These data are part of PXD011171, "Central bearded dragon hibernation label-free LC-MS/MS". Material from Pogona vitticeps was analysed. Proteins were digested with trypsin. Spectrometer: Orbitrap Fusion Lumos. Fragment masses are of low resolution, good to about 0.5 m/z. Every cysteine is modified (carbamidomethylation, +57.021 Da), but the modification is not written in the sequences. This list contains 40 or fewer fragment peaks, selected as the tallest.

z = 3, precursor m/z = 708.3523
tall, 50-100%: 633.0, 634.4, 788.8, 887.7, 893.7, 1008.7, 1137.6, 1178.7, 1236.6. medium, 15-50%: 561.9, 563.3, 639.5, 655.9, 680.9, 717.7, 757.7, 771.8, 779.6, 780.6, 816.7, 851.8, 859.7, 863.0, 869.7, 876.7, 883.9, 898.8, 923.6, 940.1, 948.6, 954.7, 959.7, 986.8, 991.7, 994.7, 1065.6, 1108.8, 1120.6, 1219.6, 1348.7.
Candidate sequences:
- TMKENLAVVEDNFASIDAR (confidence 90%)
Modifications: none | Calculated mass: 2122.0365 Da | Mass error: -0.7 ppm | Backbone bonds with an ion: 7 of 18 | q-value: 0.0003
Interpreted peaks: b(6) 717.7; y(7) 779.6; y(7) isotope 780.6; b(7) 788.8; b(15)-H2O(2+) 816.7; a(8) 859.7; b(8)-H2O 869.7; y(8)-NH3 876.7; b(8) 887.7; y(8) 893.7; b(9) 986.8; y(9)-NH3 991.7; y(9) 1008.7; y(10) 1137.6; y(11) 1236.6